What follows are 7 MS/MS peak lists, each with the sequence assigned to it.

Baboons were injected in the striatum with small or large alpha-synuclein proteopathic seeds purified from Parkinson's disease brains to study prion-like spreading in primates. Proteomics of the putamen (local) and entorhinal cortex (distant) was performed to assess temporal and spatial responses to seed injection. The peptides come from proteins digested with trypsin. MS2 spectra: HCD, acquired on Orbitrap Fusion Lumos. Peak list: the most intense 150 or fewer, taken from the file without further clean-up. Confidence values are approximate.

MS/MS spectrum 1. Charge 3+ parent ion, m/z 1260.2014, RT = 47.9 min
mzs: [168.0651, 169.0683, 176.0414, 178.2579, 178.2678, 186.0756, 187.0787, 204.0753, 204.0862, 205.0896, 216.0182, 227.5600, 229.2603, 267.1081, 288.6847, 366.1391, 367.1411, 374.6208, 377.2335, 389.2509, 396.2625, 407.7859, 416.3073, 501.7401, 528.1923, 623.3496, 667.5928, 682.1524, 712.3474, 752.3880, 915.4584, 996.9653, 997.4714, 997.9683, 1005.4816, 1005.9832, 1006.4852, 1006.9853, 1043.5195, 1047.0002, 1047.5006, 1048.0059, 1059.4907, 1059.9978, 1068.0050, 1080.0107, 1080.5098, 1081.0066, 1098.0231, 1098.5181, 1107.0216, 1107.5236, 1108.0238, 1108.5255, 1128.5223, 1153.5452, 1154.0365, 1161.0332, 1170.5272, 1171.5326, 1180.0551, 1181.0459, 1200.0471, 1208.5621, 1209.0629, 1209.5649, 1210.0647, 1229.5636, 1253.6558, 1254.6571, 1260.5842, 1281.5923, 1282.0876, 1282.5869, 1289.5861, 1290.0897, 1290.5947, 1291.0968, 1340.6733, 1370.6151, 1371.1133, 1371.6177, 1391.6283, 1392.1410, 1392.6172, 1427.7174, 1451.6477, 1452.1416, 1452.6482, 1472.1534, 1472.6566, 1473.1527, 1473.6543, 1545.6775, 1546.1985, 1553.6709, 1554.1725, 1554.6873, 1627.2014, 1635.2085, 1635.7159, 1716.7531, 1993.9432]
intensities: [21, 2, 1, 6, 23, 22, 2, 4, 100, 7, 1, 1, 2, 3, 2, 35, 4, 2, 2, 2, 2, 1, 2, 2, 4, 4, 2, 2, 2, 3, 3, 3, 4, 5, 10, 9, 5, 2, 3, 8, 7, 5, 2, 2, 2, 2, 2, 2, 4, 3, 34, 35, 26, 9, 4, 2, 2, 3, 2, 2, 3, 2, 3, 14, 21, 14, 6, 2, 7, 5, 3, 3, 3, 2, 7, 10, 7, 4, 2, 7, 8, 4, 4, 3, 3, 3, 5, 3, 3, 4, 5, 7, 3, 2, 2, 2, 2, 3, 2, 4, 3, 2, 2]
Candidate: HEN(HexNAc4Hex5Fuc1)TTSSPIQYEFSLTR (90%)
Peaks accounted for:
- 389.2509: y3
- 623.3496: y5
- 752.3880: y6
- 915.4584: y7
- 1043.5195: y8
- 1253.6558: y10
- 1340.6733: y11
- 1427.7174: y12
- 267.1081: b2
- 168.0651: ox HexNAc-2H2O
- 186.0756: ox HexNAc-H2O
- 204.0862: ox HexNAc
- 366.1391: ox HexHexNAc
- 528.1923: ox Hex2HexNAc
- 1005.4816: Y0^2
- 1107.0216: Y1^2
- 1180.0551: Y1+Fuc^2
- 1208.5621: Y2^2
- 1281.5923: Y2+Fuc^2
- 1289.5861: Y3^2
- 1370.6151: Y4^2
- 1451.6477: Y5^2
- 169.0683: ox HexNAc-2H2O 13C
- 187.0787: ox HexNAc-H2O 13C
- 205.0896: ox HexNAc 13C
- 367.1411: ox HexHexNAc 13C
- 1005.9832: Y0^2 13C
- 1006.4852: Y0^2 13C2
- 1006.9853: Y0^2 13C3
- 1107.5236: Y1^2 13C
- 1108.0238: Y1^2 13C2
- 1108.5255: Y1^2 13C3
- 1209.0629: Y2^2 13C
- 1209.5649: Y2^2 13C2
- 1210.0647: Y2^2 13C3
- 1254.6571: y10 13C
- 1282.0876: Y2+Fuc^2 13C
- 1282.5869: Y2+Fuc^2 13C2
- 1290.0897: Y3^2 13C
- 1290.5947: Y3^2 13C2
- 1291.0968: Y3^2 13C3
- 1371.1133: Y4^2 13C
- 1371.6177: Y4^2 13C2
- 1452.1416: Y5^2 13C
- 1452.6482: Y5^2 13C2

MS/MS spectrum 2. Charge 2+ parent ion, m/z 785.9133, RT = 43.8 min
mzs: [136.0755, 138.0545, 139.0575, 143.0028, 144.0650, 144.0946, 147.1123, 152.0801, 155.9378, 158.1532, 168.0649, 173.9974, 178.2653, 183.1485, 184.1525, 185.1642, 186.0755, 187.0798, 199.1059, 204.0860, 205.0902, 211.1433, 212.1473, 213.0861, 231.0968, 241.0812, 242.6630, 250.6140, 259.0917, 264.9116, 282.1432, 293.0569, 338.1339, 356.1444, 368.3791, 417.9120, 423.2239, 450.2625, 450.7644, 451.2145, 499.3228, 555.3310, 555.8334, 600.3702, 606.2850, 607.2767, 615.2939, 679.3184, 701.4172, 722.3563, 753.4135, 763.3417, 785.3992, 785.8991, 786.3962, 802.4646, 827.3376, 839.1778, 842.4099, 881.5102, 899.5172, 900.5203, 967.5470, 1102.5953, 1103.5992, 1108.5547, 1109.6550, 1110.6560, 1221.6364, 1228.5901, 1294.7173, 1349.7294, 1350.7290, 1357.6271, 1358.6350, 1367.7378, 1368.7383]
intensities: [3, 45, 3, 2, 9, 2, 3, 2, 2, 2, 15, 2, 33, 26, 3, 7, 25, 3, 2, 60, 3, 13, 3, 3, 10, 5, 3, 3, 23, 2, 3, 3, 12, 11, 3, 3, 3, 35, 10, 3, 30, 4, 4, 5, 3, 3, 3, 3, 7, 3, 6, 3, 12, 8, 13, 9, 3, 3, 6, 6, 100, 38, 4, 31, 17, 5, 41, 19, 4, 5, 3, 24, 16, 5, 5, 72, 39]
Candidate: EEPLPTTTPAAIK with O-linked sugar of composition HexNAc1 (+203.079 Da) (unlocalised) (90%)
Peaks accounted for:
- 147.1123: y1
- 499.3228: y5
- 600.3702: y6
- 701.4172: y7
- 802.4646: y8
- 899.5172: y9
- 450.2625: y9^2
- 1109.6550: y11
- 555.3310: y11^2
- 259.0917: b2
- 356.1444: b3
- 1108.5547: b11
- 1221.6364: b12
- 881.5102: y9-H2O
- 241.0812: b2-H2O
- 338.1339: b3-H2O
- 451.2145: b4-H2O
- 231.0968: a2
- 138.0545: ox HexNAc fragment
- 144.0650: ox HexNAc fragment
- 168.0649: ox HexNAc-2H2O
- 186.0755: ox HexNAc-H2O
- 204.0860: ox HexNAc
- 1367.7378: Y0
- 183.1485: int PL-CO
- 199.1059: int PT
- 211.1433: int PL
- 139.0575: ox HexNAc fragment 13C
- 184.1525: int PL-CO 13C
- 187.0798: ox HexNAc-H2O 13C
- 205.0902: ox HexNAc 13C
- 212.1473: int PL 13C
- 450.7644: y9^2 13C
- 555.8334: y11^2 13C
- 900.5203: y9 13C
- 1110.6560: y11 13C
- 1368.7383: Y0 13C

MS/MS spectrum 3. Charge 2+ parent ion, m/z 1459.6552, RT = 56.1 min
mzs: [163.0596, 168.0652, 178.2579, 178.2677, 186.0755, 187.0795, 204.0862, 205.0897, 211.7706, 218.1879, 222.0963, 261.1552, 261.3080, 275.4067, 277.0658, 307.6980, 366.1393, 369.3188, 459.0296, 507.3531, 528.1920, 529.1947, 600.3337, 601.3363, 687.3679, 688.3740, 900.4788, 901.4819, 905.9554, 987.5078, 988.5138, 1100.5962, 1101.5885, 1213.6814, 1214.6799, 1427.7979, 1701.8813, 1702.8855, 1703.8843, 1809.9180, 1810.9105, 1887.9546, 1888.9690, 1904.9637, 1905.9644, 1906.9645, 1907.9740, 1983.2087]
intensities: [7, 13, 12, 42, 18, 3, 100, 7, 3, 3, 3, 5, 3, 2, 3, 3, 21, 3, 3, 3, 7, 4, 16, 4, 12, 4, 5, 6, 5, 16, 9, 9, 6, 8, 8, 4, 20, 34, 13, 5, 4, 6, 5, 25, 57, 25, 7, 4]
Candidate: NC(cam)TLLLSNVSPELGGK, carrying an N-glycan of composition HexNAc2Hex5 (+1216.423 Da) at an undetermined site (90%)
Peaks accounted for:
- 261.1552: y3
- 600.3337: y6
- 687.3679: y7
- 900.4788: y9
- 987.5078: y10
- 1100.5962: y11
- 1213.6814: y12
- 1427.7979: y14
- 168.0652: ox HexNAc-2H2O
- 186.0755: ox HexNAc-H2O
- 204.0862: ox HexNAc
- 366.1393: ox HexHexNAc
- 528.1920: ox Hex2HexNAc
- 1701.8813: Y0
- 1904.9637: Y1
- 187.0795: ox HexNAc-H2O 13C
- 205.0897: ox HexNAc 13C
- 529.1947: ox Hex2HexNAc 13C
- 601.3363: y6 13C
- 688.3740: y7 13C
- 988.5138: y10 13C
- 1214.6799: y12 13C
- 1702.8855: Y0 13C
- 1703.8843: Y0 13C2

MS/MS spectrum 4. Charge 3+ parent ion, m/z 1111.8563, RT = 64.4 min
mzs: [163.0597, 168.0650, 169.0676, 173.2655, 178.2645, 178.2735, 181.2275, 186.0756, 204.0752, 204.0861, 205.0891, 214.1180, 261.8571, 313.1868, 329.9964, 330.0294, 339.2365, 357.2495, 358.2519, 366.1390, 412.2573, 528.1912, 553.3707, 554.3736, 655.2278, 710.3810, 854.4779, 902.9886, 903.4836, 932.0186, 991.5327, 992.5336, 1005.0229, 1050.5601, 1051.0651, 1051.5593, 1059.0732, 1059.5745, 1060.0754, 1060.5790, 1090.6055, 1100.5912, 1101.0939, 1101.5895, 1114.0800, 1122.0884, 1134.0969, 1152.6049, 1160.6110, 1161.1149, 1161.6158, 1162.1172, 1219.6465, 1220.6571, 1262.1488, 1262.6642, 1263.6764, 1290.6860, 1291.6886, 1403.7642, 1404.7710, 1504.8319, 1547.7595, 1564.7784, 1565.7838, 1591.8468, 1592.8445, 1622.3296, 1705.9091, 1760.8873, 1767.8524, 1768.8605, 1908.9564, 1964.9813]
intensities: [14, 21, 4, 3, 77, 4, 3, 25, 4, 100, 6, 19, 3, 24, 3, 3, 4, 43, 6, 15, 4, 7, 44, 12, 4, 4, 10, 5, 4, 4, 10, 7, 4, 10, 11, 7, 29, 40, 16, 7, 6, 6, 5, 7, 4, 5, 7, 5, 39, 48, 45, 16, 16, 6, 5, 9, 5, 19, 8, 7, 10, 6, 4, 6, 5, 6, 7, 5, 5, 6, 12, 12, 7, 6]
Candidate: VNVVN(HexNAc2Hex5)STLAEVHWDPVPLK (90%)
Peaks accounted for:
- 357.2495: y3
- 553.3707: y5
- 854.4779: y7
- 991.5327: y8
- 1090.6055: y9
- 1219.6465: y10
- 1290.6860: y11
- 1403.7642: y12
- 1504.8319: y13
- 1591.8468: y14
- 1705.9091: y15
- 902.9886: y16^2
- 214.1180: b2
- 313.1868: b3
- 412.2573: b4
- 1564.7784: b14
- 1760.8873: b16
- 339.2365: y3-H2O
- 1547.7595: b14-NH3
- 168.0650: ox HexNAc-2H2O
- 186.0756: ox HexNAc-H2O
- 204.0861: ox HexNAc
- 366.1390: ox HexHexNAc
- 528.1912: ox Hex2HexNAc
- 1059.0732: Y0^2
- 1160.6110: Y1^2
- 1262.1488: Y2^2
- 169.0676: ox HexNAc-2H2O 13C
- 205.0891: ox HexNAc 13C
- 358.2519: y3 13C
- 554.3736: y5 13C
- 903.4836: y16^2 13C
- 992.5336: y8 13C
- 1059.5745: Y0^2 13C
- 1060.0754: Y0^2 13C2
- 1060.5790: Y0^2 13C3
- 1161.1149: Y1^2 13C
- 1161.6158: Y1^2 13C2
- 1162.1172: Y1^2 13C3
- 1220.6571: y10 13C
- 1291.6886: y11 13C
- 1404.7710: y12 13C
- 1565.7838: b14 13C
- 1592.8445: y14 13C

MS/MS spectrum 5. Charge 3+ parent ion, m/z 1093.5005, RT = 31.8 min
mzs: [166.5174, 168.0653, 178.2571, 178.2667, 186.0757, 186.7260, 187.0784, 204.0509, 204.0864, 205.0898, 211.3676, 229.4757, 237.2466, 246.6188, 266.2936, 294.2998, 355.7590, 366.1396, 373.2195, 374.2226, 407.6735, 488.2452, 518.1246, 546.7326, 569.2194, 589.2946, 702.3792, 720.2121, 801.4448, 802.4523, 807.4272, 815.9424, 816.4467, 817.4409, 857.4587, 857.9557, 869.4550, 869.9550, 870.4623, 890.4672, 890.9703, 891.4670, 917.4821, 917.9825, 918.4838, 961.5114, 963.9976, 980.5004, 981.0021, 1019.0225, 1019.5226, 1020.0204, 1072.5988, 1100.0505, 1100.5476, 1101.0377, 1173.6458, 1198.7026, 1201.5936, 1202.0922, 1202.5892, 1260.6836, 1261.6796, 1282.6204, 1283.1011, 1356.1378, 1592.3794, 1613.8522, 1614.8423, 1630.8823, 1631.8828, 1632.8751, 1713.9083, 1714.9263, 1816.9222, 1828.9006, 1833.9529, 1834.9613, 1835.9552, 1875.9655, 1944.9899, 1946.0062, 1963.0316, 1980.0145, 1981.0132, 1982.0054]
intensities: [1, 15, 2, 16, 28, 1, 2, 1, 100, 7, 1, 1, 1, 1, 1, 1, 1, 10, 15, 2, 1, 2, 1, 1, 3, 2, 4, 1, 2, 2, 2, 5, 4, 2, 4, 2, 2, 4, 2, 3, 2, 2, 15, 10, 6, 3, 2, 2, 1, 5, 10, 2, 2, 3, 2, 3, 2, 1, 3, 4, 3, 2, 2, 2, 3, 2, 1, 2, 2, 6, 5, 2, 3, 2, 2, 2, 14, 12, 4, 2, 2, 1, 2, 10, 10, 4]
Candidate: GKAN(HexNAc5Hex3Fuc1)STGTLVITDPTR (90%)
Peaks accounted for:
- 373.2195: y3
- 488.2452: y4
- 589.2946: y5
- 702.3792: y6
- 801.4448: y7
- 1072.5988: y10
- 1173.6458: y11
- 1260.6836: y12
- 168.0653: ox HexNAc-2H2O
- 186.0757: ox HexNAc-H2O
- 204.0864: ox HexNAc
- 366.1396: ox HexHexNAc
- 815.9424: Y0^2
- 917.4821: Y1^2
- 1019.0225: Y2^2
- 1100.0505: Y3^2
- 1630.8823: Y0
- 1833.9529: Y1
- 1980.0145: Y1+Fuc
- 187.0784: ox HexNAc-H2O 13C
- 205.0898: ox HexNAc 13C
- 374.2226: y3 13C
- 802.4523: y7 13C
- 816.4467: Y0^2 13C
- 917.9825: Y1^2 13C
- 918.4838: Y1^2 13C2
- 1019.5226: Y2^2 13C
- 1020.0204: Y2^2 13C2
- 1100.5476: Y3^2 13C
- 1261.6796: y12 13C
- 1631.8828: Y0 13C
- 1632.8751: Y0 13C2
- 1834.9613: Y1 13C
- 1835.9552: Y1 13C2
- 1981.0132: Y1+Fuc 13C
- 1982.0054: Y1+Fuc 13C2

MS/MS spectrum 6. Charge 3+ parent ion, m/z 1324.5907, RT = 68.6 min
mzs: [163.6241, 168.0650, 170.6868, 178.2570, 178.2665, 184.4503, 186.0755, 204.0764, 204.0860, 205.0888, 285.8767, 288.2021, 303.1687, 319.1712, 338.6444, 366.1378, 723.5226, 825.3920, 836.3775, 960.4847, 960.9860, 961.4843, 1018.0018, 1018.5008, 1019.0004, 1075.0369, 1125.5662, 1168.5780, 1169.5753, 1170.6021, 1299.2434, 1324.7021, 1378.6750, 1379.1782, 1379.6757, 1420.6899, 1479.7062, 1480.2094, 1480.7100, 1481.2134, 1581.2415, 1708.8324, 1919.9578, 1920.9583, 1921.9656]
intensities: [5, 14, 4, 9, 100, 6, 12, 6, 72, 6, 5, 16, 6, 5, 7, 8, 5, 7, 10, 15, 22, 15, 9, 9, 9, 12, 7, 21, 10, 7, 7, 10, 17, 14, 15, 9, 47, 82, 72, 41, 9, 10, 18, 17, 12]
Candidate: TSGN(HexNAc2Hex5)FTIDPDGSGPLKPFVVYC(cam)DIR (90%)
Peaks accounted for:
- 288.2021: y2
- 825.3920: y6
- 1168.5780: y9
- 1919.9578: y17
- 960.4847: y17^2
- 1018.0018: y18^2
- 836.3775: b8
- 168.0650: ox HexNAc-2H2O
- 186.0755: ox HexNAc-H2O
- 204.0860: ox HexNAc
- 366.1378: ox HexHexNAc
- 1479.7062: Y1^2
- 1581.2415: Y2^2
- 205.0888: ox HexNAc 13C
- 960.9860: y17^2 13C
- 961.4843: y17^2 13C2
- 1018.5008: y18^2 13C
- 1019.0004: y18^2 13C2
- 1169.5753: y9 13C
- 1480.2094: Y1^2 13C
- 1480.7100: Y1^2 13C2
- 1481.2134: Y1^2 13C3
- 1920.9583: y17 13C
- 1921.9656: y17 13C2

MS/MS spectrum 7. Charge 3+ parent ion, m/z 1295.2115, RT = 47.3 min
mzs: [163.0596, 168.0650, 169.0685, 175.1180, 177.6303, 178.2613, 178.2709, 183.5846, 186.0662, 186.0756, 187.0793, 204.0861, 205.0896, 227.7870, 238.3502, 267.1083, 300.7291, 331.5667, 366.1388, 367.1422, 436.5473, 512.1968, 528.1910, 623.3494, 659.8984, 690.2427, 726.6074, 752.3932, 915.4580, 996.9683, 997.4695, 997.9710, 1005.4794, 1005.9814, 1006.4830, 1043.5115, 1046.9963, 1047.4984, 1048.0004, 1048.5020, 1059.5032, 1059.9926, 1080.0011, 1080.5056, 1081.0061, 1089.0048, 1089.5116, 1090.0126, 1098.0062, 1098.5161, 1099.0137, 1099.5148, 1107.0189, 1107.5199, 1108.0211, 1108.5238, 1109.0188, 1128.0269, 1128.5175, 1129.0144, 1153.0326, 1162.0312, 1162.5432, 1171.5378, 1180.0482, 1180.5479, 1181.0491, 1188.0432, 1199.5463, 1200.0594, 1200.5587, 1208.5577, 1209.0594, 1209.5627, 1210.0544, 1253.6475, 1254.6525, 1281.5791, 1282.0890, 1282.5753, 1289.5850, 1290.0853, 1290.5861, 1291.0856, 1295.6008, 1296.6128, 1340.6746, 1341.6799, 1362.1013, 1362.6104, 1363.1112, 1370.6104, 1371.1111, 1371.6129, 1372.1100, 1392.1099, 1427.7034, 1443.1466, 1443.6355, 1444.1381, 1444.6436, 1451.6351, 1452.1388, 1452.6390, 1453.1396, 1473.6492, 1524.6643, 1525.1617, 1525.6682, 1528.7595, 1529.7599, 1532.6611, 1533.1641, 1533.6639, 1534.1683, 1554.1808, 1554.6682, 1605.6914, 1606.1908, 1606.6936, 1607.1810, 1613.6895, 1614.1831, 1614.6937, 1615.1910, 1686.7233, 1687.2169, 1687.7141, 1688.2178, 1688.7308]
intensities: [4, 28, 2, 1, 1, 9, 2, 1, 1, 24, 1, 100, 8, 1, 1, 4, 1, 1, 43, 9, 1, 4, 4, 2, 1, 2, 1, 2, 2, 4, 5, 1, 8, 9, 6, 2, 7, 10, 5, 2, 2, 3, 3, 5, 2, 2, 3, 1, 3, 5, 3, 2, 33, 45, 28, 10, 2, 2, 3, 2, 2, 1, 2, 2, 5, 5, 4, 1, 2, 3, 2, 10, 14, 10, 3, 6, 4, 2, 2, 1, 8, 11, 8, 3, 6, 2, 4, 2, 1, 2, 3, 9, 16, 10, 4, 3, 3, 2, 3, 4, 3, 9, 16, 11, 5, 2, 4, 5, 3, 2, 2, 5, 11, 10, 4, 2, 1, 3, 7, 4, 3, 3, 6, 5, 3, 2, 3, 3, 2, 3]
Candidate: HENTTSSPIQYEFSLTR carrying about 1874 Da of N-glycan of unsettled composition (90%)
Peaks accounted for:
- 175.1180: y1
- 623.3494: y5
- 752.3932: y6
- 915.4580: y7
- 1043.5115: y8
- 1253.6475: y10
- 1340.6746: y11
- 1427.7034: y12
- 1528.7595: y13
- 267.1083: b2
- 168.0650: ox HexNAc-2H2O
- 186.0756: ox HexNAc-H2O
- 204.0861: ox HexNAc
- 366.1388: ox HexHexNAc
- 512.1968: ox HexHexNAcFuc
- 528.1910: ox Hex2HexNAc
- 1005.4794: Y0^2
- 1107.0189: Y1^2
- 1180.0482: Y1+Fuc^2
- 1208.5577: Y2^2
- 1281.5791: Y2+Fuc^2
- 1289.5850: Y3^2
- 1451.6351: Y5^2
- 169.0685: ox HexNAc-2H2O 13C
- 187.0793: ox HexNAc-H2O 13C
- 205.0896: ox HexNAc 13C
- 367.1422: ox HexHexNAc 13C
- 1005.9814: Y0^2 13C
- 1006.4830: Y0^2 13C2
- 1107.5199: Y1^2 13C
- 1108.0211: Y1^2 13C2
- 1108.5238: Y1^2 13C3
- 1180.5479: Y1+Fuc^2 13C
- 1181.0491: Y1+Fuc^2 13C2
- 1209.0594: Y2^2 13C
- 1209.5627: Y2^2 13C2
- 1210.0544: Y2^2 13C3
- 1254.6525: y10 13C
- 1282.0890: Y2+Fuc^2 13C
- 1290.0853: Y3^2 13C
- 1290.5861: Y3^2 13C2
- 1291.0856: Y3^2 13C3
- 1341.6799: y11 13C
- 1452.1388: Y5^2 13C
- 1452.6390: Y5^2 13C2
- 1453.1396: Y5^2 13C3
- 1529.7599: y13 13C